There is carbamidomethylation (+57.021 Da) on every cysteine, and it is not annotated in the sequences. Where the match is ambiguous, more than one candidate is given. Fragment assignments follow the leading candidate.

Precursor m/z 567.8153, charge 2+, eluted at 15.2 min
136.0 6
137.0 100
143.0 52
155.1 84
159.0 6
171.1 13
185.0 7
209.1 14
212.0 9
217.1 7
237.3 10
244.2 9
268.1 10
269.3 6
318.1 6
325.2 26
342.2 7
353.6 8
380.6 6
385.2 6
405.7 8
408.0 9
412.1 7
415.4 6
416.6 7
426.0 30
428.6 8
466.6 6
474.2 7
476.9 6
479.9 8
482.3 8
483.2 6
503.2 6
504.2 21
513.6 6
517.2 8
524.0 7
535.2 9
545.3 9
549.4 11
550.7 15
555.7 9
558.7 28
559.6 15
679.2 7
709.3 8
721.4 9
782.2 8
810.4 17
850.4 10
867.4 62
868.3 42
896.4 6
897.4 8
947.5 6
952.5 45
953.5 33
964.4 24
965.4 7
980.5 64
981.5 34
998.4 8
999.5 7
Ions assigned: 137.0 [y1-18] | 143.0 [a2] | 155.1 [y1] | 171.1 [b2] | 268.1 [b3-17] | 325.2 [y3] | 426.0 [y7(2+)] | 558.7 [precursor-18(2+)] | 709.3 [b6] | 721.4 [y6] | 810.4 [b7] | 850.4 [y7 or b8-17] | 867.4 [b8] | 868.3 [b8 M+1] | 947.5 [y8-17] | 964.4 [y8] | 965.4 [y8 M+1] | 980.5 [b9] | 981.5 [b9 M+1]
Sequence: GLNER[Label:13C(6)15N(4)]ETGIK[Label:13C(6)15N(2)], 99%
Mods: a heavy SILAC label on R5 and a heavy SILAC label on K10
Chemical formula: C34[13C]12H81N9[15N]6O17
Error: +0.1 ppm
Source protein: Elongation factor 3A (YEF3, P16521)
Position in protein: 254-263
Neutral mass: 1133.616 Da
Residues whose order the peaks leave open: G1-L2, R5-E6

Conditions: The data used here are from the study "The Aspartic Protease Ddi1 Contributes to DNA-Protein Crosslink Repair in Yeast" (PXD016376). This one is from Saccharomyces cerevisiae. Sample conditions: material: chromatin fraction. Protein cleavage by trypsin. Fragmentation was carried out by HCD, with Orbitrap Fusion as the instrument. The fragment scans are low resolution (about ±0.5 m/z).